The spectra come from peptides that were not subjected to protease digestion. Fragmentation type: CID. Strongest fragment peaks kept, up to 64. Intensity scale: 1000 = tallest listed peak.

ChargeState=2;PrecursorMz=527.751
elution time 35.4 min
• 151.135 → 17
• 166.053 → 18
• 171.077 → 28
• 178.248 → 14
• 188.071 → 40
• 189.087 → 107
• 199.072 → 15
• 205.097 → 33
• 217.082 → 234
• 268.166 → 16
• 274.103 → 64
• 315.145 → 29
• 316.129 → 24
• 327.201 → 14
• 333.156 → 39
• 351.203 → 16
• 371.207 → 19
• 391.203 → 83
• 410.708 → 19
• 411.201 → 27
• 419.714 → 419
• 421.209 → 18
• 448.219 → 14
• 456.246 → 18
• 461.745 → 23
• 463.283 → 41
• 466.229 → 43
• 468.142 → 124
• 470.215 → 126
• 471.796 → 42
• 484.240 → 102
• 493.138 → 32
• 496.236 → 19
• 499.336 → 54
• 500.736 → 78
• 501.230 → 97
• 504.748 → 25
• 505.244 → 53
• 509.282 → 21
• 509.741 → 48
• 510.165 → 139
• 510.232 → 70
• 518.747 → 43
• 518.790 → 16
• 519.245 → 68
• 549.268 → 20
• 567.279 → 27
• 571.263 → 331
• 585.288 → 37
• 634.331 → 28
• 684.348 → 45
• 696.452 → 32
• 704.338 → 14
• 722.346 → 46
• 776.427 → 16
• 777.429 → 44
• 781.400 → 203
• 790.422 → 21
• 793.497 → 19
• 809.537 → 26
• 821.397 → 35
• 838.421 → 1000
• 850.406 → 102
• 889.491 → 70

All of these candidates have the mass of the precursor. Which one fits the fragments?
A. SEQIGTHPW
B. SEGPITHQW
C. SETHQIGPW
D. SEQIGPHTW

The answer is B.

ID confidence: confident, 99%
Matched peaks:
| m/z | ion |
|---|---|
| 189.087 | a2 |
| 199.072 | b2-18 |
| 205.097 | y1 |
| 217.082 | b2 |
| 268.166 | internal GPI |
| 274.103 | b3 |
| 315.145 | y2-18 |
| 316.129 | y2-17 |
| 333.156 | y2 |
| 391.203 | y6^2 |
| 410.708 | y7-18^2 |
| 411.201 | y7-17^2 |
| 419.714 | y7^2 |
| 456.246 | a5 |
| 466.229 | b5-18 |
| 470.215 | y3 |
| 484.240 | b5 |
| 518.747 | precursor-18^2 |
| 567.279 | b6-18 |
| 571.263 | y4 |
| 585.288 | b6 |
| 684.348 | y5 |
| 704.338 | b7-18 |
| 722.346 | b7 |
| 781.400 | y6 |
| 821.397 | y7-17 |
| 838.421 | y7 |
| 850.406 | b8 |